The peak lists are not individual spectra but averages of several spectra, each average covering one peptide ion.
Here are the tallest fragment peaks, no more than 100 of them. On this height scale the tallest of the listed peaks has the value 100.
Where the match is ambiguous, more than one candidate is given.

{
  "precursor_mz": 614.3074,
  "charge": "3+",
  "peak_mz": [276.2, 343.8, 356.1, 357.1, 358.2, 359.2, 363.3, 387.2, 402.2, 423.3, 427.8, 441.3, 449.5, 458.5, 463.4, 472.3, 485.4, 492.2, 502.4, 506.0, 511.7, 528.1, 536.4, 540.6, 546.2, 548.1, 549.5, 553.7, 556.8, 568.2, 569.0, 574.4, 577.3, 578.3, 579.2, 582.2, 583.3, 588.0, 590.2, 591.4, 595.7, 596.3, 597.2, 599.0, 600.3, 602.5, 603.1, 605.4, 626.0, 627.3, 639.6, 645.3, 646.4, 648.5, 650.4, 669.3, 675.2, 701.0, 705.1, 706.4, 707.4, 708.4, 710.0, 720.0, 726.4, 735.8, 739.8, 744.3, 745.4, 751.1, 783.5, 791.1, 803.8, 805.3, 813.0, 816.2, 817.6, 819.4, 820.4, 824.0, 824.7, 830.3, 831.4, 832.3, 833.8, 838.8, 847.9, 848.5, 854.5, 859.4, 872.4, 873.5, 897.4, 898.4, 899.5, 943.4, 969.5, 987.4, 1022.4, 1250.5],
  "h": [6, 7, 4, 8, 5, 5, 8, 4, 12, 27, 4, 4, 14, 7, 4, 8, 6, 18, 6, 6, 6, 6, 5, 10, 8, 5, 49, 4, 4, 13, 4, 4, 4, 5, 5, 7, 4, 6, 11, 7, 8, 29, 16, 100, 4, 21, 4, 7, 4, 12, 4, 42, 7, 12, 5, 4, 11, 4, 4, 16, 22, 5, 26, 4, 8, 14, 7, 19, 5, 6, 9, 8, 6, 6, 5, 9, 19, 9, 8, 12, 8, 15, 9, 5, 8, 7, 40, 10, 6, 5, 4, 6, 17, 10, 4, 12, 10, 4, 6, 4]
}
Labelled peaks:
| m/z | ion |
|---|---|
| 276.2 | y(2) |
| 423.3 | y(3) |
| 536.4 | y(4) |
| 546.2 | b(5) |
| 549.5 | y(9)^2 |
| 568.2 | b(10)^2 |
| 596.3 | b(11)^2 |
| 599.0 | y(10)^2 |
| 627.3 | b(6)-H2O |
| 645.3 | b(6) |
| 646.4 | b(6) isotope |
| 648.5 | y(11)^2 |
| 650.4 | y(5) |
| 705.1 | y(12)^2 |
| 707.4 | y(6) |
| 708.4 | y(6) isotope |
| 710.0 | b(13)^2 |
| 726.4 | b(7)-H2O |
| 744.3 | b(7) |
| 745.4 | b(7) isotope |
| 783.5 | b(14)^2 |
| 813.0 | y(14)^2 |
| 833.8 | b(15)^2 |
| 872.4 | b(8) |
| 969.5 | y(8) |
| 987.4 | b(9) |
Peptide candidates:
* SEDTLVVQDFGNIFTR | 99%
Mods: none; Calculated mass: 1839.9003 Da; Bonds covered: 13 of 15; Order not fixed by the main ion series: S1-E2, D3-T4

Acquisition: Derived from Rattus norvegicus. Fragmented by CID. Fragment masses are of low resolution, good to about 0.5 m/z.